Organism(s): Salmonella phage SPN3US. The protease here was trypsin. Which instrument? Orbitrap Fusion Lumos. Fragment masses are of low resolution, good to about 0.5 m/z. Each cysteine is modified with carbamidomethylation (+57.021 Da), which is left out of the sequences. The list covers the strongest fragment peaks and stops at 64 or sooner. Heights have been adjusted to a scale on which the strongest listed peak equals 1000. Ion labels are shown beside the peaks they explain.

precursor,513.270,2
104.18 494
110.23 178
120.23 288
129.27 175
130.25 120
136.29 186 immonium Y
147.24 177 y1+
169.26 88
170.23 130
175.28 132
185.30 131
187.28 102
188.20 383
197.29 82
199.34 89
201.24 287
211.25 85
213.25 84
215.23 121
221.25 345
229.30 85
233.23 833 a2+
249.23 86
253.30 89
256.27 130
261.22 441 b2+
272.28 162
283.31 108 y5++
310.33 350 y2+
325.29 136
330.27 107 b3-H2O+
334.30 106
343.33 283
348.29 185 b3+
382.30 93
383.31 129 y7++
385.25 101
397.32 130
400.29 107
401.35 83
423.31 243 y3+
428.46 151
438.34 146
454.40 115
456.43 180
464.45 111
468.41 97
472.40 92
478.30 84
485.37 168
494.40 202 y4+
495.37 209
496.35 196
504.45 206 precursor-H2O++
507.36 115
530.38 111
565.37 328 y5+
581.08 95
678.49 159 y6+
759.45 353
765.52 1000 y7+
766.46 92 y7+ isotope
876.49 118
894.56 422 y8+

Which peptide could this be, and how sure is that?
MESLAALYK
Chance of being right: 99%

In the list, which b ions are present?
b2 and b3.

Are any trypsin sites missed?
None present.